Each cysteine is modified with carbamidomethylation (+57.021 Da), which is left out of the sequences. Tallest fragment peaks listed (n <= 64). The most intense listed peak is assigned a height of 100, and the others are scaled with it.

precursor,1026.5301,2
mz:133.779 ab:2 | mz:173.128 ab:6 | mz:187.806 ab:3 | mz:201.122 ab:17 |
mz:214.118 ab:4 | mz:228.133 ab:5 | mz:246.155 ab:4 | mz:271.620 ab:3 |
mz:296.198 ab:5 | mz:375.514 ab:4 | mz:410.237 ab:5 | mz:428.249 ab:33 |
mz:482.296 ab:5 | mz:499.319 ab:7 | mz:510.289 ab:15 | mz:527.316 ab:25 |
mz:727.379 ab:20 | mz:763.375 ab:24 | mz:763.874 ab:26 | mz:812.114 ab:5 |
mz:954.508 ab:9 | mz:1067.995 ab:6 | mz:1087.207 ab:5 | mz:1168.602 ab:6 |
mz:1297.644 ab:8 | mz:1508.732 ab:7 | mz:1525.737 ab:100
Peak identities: 246.16 [y2], 727.38 [y7], 954.51 [y9], 1168.60 [y11], 1297.64 [y12], 1525.74 [y14], 763.38 [y14++], 201.12 [b2], 428.25 [b4], 527.32 [b5], 296.20 [b3-H2O], 410.24 [b4-H2O], 510.29 [b5-NH3], 173.13 [a2], 499.32 [a5], 214.12 [internal NV], 228.13 [internal LN], 763.87 [y14++ 13C]
Possible peptides:
- SLLNVPMEDVNLSSGHIAR 0.90
Mods: none
Explained intensity: 89%
Protein match: MORC family CW-type zinc finger protein 1 (MORC1, Q86VD1)
Position in protein: 775-793
Neutral mass: 2051.046 Da
Residues the ladder does not order: S1-L2, L3-N4, P6-M7, D9-V10, N11-L12, S13-I17, A18-R19

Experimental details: Species sampled: Homo sapiens. Digestion enzyme: trypsin. Precursor fragmentation: HCD.